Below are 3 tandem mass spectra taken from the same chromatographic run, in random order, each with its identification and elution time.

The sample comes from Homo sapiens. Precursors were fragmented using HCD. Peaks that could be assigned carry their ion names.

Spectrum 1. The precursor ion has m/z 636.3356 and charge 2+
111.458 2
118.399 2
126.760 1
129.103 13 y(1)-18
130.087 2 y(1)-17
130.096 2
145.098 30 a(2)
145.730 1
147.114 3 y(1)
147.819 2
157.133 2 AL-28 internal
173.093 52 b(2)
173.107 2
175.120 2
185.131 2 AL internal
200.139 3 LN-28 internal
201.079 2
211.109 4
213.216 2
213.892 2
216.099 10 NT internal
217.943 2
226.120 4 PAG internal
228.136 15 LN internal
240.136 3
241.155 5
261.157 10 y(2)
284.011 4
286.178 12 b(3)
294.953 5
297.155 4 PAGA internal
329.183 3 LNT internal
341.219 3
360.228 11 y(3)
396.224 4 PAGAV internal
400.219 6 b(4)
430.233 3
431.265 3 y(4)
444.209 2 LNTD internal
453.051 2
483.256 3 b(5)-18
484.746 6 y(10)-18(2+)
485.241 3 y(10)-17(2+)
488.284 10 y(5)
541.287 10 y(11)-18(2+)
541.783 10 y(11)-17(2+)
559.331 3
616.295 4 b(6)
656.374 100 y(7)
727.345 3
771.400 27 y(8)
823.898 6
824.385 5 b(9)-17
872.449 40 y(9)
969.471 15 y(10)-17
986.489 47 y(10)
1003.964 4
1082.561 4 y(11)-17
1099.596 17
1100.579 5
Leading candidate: TALNTDPAGAVNK
ID confidence: very strong
tR = 28.1 min

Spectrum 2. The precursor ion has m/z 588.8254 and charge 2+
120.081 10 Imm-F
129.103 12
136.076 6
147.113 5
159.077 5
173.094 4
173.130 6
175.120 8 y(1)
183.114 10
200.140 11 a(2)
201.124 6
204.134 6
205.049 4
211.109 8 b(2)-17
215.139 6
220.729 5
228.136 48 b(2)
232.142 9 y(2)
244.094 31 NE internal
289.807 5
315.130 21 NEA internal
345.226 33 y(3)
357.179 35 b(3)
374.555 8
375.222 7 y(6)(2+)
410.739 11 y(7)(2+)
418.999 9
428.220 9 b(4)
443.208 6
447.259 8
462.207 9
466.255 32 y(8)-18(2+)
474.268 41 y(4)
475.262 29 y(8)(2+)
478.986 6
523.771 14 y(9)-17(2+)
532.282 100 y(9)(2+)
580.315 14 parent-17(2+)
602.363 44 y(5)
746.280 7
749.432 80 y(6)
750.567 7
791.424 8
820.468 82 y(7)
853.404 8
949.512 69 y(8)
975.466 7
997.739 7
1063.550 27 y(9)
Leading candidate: INEAFKELGR
ID confidence: very strong
tR = 43.3 min

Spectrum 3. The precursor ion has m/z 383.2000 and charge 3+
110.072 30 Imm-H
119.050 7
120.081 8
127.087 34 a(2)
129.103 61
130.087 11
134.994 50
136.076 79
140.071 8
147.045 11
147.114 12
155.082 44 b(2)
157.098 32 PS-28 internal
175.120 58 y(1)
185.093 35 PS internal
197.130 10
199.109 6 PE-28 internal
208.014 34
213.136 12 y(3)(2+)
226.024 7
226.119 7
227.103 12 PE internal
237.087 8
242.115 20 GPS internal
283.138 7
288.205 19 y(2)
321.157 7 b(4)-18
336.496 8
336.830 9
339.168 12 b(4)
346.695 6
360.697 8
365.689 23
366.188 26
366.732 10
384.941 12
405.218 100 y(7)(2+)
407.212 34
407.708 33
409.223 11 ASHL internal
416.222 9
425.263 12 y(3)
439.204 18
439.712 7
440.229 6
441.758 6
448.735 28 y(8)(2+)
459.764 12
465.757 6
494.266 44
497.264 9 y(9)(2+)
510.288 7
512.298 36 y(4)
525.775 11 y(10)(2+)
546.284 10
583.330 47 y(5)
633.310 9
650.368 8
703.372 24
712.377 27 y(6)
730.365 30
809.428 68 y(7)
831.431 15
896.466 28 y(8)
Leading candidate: PGPSPEASHLR
ID confidence: very strong
tR = 21.5 min